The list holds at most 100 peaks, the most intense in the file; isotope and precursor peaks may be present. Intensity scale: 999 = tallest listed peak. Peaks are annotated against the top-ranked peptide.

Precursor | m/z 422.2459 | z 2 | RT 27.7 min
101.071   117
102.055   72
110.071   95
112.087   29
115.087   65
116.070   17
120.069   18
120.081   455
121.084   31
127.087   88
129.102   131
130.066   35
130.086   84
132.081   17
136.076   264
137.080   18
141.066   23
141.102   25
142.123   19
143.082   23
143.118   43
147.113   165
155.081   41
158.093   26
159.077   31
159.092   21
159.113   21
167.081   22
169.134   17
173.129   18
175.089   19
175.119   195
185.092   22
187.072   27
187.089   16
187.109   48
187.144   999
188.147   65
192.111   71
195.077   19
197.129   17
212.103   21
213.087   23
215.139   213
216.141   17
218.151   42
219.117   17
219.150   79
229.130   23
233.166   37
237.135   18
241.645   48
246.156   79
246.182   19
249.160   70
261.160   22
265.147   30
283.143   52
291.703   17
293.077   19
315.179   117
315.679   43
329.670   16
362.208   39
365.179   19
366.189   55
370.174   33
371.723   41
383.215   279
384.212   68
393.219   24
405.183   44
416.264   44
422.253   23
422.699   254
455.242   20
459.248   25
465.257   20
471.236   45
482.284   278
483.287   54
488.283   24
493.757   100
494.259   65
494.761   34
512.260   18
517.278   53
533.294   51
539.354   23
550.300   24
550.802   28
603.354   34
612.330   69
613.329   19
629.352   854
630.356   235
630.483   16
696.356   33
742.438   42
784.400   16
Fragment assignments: 187.144: a2 | 629.352: y5 | 120.081: immonium F | 383.215: y3 | 482.284: y4 | 630.356: y5 13C | 215.139: b2 | 175.119: y1 | 315.179: y5^2+ | 110.071: immonium H | 246.156: y2 | 612.330: y5-17 | 188.147: a2 13C | 366.189: y3-17 | 483.287: y4 13C | 241.645: y4^2+ | 315.679: y5^2+ 13C | 742.438: y6 | 371.723: y6^2+ | 362.208: b3 | 233.166: internal LF-28 | 121.084: immonium F 13C | 112.087: immonium R-17 | 158.093: y1-17 | 229.130: y2-17 | 261.160: internal LF | 465.257: y4-17 | 455.242: internal FVHA | 613.329: y5-17 13C | 237.135: internal VH | 197.129: b2-18 | 216.141: b2 13C
Best match: TLFVHAR
Probability: 99%
Competing matches: none in contention
Modifications: none
Chemical formula: C39H62N12O9
Calculated monoisotopic mass: 842.4763 Da
Error: +1.2 ppm
Explained intensity: 59%
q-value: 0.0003
Protein match: Cadherin-13 (CDH13, P55290)
Species: Homo sapiens

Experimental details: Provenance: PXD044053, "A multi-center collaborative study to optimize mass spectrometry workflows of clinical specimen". This sample is of Homo sapiens origin. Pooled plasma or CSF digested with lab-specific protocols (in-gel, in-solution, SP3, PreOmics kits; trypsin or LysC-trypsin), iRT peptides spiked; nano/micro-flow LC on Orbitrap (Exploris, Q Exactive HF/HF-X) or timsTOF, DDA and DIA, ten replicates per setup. For digestion, trypsin was used. Spectra were acquired by HCD fragmentation.